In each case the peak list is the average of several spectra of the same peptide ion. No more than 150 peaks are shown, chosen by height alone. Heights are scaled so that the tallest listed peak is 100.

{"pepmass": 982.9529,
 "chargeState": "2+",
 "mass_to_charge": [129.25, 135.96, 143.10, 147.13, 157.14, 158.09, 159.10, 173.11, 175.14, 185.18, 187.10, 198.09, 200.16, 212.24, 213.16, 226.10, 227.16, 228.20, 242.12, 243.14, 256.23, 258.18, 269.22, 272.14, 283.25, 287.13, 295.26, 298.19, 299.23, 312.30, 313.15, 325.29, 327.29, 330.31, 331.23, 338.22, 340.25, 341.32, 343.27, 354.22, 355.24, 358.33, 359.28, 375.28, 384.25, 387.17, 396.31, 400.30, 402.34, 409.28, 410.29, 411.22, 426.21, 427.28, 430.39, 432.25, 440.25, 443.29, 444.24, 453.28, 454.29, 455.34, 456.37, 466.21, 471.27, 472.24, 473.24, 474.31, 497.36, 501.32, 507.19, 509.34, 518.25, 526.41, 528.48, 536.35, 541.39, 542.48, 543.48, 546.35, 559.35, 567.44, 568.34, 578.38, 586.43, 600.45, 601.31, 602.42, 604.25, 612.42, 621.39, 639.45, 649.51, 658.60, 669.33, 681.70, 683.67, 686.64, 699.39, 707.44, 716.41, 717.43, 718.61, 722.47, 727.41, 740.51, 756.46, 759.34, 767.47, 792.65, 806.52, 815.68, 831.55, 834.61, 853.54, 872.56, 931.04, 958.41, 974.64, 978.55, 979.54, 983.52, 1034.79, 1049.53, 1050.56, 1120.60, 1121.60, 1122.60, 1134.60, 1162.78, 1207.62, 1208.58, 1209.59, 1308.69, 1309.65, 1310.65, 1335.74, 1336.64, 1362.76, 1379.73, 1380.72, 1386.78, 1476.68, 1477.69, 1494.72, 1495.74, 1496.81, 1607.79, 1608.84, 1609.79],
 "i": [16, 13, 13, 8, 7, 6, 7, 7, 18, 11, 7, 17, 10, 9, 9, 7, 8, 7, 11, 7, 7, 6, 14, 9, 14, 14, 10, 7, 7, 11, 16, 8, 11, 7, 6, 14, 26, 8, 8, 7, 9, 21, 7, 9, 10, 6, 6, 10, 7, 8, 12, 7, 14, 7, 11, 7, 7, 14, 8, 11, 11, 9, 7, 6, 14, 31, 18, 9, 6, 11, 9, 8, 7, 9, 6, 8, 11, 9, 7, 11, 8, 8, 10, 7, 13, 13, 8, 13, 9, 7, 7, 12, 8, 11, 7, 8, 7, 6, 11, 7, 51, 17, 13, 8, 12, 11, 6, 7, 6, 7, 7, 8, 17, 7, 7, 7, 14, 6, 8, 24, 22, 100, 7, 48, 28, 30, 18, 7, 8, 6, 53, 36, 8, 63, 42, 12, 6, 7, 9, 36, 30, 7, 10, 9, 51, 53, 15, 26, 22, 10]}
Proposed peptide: AAGSALDATSAAFDNTYYR - high
Formula: C85H125N23O31
Share of listed intensity explained: 44%
Matched peaks:
  143.10 b2
  157.14 y1-H2O
  175.14 y1
  200.16 b3
  269.22 b4-H2O
  287.13 b4
  338.22 y2
  340.25 b5-H2O
  358.33 b5
  443.29 a6
  453.28 b6-H2O
  471.27 b6
  501.32 y3
  568.34 b7-H2O
  586.43 b7
  602.42 y4
  639.45 b8-H2O
  699.39 y5-NH3
  716.41 y5
  717.43 y5 isotope
  978.55 y7
  1049.53 y8
  1050.56 y8 isotope
  1120.60 y9
  1121.60 y9 isotope
  1134.60 b13
  1207.62 y10
  1208.58 y10 isotope
  1308.69 y11
  1309.65 y11 isotope
  1379.73 y12
  1380.72 y12 isotope
  1476.68 y13-H2O
  1494.72 y13
  1495.74 y13 isotope
  1607.79 y14
  1608.84 y14 isotope

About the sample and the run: This sample is of Zea mays origin. For these spectra the fragmentation method was HCD. Fragment masses are of low resolution, good to about 0.5 m/z.